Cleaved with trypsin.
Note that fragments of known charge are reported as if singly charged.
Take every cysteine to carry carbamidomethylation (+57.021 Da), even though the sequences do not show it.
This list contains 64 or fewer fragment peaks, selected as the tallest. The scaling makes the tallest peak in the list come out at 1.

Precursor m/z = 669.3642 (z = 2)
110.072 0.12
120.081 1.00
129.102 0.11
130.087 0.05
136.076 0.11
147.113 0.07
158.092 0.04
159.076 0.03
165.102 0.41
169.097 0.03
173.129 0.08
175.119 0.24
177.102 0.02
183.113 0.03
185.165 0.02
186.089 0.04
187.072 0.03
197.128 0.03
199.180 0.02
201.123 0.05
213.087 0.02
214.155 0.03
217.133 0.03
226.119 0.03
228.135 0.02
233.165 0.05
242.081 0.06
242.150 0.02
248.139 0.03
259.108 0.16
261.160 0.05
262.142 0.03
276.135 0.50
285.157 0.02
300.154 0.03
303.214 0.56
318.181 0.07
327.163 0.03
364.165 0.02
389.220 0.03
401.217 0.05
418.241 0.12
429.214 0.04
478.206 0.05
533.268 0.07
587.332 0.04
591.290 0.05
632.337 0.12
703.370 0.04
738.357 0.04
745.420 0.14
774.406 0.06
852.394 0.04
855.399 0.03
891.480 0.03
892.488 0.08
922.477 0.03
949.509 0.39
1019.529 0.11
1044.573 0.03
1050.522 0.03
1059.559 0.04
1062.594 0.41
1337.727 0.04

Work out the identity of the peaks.
* 175.12 = y1 +R
* 303.21 = y2 +K
* 418.24 = y3 +D
* 533.27 = y4 +D
* 632.34 = y5 +V
* 745.42 = y6 +L
* 892.49 = y7 +F
* 949.51 = y8 +G
* 1062.59 = y9 +L
* 276.14 = b2 +FQ
* 389.22 = b3 +L
* 158.09 = y1-NH3
* 401.22 = y3-NH3
* 259.11 = b2-NH3
* 429.21 = b4-NH3
* 248.14 = a2
* 1337.73 = precursor
* 214.16 = int(QL-CO)
* 233.17 = int(FL-CO)
* 242.15 = int(QL)
* 261.16 = int(FL)
* 318.18 = int(LGF)
* 120.08 = F immonium

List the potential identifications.
FQLGFLVDDKR (confidence 0.99)

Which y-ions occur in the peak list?
y1, y2, y3, y4, y5, y6, y7, y8 and y9.

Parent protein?
RNA helicase (LOC118275766, A0A9R0DQG3, Spodoptera frugiperda), residues 801 to 811; it is shared, with other genes numbering 1.